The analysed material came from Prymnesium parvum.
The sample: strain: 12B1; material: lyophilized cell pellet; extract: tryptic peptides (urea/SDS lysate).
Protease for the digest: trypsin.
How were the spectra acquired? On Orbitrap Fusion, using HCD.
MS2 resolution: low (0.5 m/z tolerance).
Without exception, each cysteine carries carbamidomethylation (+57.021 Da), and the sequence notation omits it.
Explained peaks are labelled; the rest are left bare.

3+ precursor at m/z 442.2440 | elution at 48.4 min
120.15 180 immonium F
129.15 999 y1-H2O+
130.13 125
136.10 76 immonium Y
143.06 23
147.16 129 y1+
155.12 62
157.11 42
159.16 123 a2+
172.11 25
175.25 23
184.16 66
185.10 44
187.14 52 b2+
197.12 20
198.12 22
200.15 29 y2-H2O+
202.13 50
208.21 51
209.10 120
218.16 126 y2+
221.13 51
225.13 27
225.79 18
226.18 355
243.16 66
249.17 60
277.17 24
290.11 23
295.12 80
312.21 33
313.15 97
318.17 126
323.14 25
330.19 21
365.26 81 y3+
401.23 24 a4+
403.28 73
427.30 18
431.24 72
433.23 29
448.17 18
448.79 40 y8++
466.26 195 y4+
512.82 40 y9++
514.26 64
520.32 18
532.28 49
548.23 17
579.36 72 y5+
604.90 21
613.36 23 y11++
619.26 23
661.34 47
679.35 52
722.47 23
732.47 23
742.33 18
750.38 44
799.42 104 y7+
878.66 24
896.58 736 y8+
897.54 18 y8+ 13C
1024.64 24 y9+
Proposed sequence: VSNKPGYITFAK (almost certain)
PTMs: none
Chemical formula: C62H97N15O17
Calculated monoisotopic mass: 1323.7187 Da
Precursor mass error: -6.4 ppm
Protein match: peptidylprolyl isomerase (AB1Y20_004552, A0AB34IYF0)
Position in protein: 97-108
Observed mass: 1323.710 Da
Order not fixed by the main ion series: G6-Y7